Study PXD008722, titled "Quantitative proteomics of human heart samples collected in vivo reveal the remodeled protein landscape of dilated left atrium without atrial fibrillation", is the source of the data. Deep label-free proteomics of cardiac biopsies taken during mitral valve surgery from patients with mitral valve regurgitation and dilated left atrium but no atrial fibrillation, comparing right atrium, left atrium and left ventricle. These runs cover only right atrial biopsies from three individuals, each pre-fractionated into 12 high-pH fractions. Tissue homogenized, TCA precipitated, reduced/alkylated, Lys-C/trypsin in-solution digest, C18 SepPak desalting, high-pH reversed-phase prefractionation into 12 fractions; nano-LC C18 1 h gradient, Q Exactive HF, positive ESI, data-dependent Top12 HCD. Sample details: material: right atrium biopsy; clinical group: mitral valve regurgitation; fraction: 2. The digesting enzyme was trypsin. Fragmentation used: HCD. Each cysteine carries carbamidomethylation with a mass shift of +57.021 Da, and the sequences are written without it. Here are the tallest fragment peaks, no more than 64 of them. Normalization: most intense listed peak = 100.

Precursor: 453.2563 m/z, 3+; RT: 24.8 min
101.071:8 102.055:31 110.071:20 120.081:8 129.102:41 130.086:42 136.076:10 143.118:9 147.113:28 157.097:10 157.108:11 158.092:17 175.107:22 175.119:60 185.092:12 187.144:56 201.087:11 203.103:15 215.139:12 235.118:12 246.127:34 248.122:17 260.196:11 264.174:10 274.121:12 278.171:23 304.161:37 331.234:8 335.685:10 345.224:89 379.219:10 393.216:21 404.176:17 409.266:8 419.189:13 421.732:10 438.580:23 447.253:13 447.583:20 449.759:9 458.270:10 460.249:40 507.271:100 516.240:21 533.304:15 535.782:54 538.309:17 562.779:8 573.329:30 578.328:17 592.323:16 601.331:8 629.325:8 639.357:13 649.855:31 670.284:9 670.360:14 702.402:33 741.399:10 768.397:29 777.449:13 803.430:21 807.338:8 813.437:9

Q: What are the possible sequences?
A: RRLETELDGLR [almost certain, 99%]

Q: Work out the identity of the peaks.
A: y1 (175.119), y3 (345.224), y4 (460.249), y5 (573.329), y7 (803.430), y10++ (601.331), b2++ (157.108), b4++ (278.171), b6++ (393.216), b7++ (449.759), b8++ (507.271), b9++ (535.782), b10++ (592.323), y1-NH3 (158.092), b3-NH3 (409.266), b4-NH3 (538.309), b5-NH3 (639.357), b6-NH3 (768.397), precursor-H2O+++ (447.253), precursor-NH3+++ (447.583), immonium E (102.055)

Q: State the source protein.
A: 3-hydroxyanthranilate 3,4-dioxygenase (HAAO, P46952), residues 107 to 117.

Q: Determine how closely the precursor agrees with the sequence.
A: Since the calculated m/z is 453.2564, the error works out to -0.2 ppm.

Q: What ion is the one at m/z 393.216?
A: m/z 393.216 is assigned as b6++, that is, the first 6 residues (RRLETE), charge 2+.

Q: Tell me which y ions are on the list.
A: y1, y3, y4, y5, y7 and y10.